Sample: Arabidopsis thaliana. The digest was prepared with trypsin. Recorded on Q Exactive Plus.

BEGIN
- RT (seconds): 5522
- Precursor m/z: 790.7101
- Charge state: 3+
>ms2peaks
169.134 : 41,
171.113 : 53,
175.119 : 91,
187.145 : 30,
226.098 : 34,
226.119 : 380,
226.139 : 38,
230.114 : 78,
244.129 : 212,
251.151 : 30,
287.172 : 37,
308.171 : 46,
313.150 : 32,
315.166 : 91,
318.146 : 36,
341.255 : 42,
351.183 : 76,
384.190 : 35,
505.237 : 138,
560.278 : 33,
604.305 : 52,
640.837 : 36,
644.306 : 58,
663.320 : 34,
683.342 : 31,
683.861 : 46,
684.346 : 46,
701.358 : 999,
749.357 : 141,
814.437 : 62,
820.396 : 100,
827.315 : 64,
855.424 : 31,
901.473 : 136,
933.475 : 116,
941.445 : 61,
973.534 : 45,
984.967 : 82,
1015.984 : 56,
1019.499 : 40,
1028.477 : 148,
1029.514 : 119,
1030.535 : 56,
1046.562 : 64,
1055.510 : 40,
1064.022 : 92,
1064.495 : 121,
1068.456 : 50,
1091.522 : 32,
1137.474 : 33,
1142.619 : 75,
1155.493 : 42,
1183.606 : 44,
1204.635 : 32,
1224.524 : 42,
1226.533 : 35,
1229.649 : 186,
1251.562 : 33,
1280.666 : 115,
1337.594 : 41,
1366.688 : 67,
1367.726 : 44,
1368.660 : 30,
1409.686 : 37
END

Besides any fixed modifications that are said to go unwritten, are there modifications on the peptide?
No, none.

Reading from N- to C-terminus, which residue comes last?
Arginine [R].

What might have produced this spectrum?
GSVASSGDDDLHSLQSIPVGGSER
Confidence in the match: 99%
Other candidates: nothing close

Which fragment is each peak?
701.358 (y7) | 226.119 (b3-H2O) | 244.129 (b3) | 1229.649 (y12) | 1028.477 (y20++) | 505.237 (y5) | 901.473 (y9) | 175.119 (y1) | 315.166 (b4) | 984.967 (y19++) | 351.183 (y7++) | 1142.619 (y11) | 814.437 (y8) | 941.445 (y18++) | 171.113 (internal-VA) | 604.305 (y6) | 683.861 (y13++) | 287.172 (a4) | 384.190 (b5-H2O) | 683.342 (y7-H2O) | 855.424 (y16++) | 251.151 (internal-LH)
Another precursor seems to contribute: KIVSEADGYQPHLIAPEQGYR/3 at m/z 791.07, with 341.255 (b3) | 749.357 (y6) | 820.396 (y7) | 933.475 (y8) | 1046.562 (y9) | 1280.666 (y11)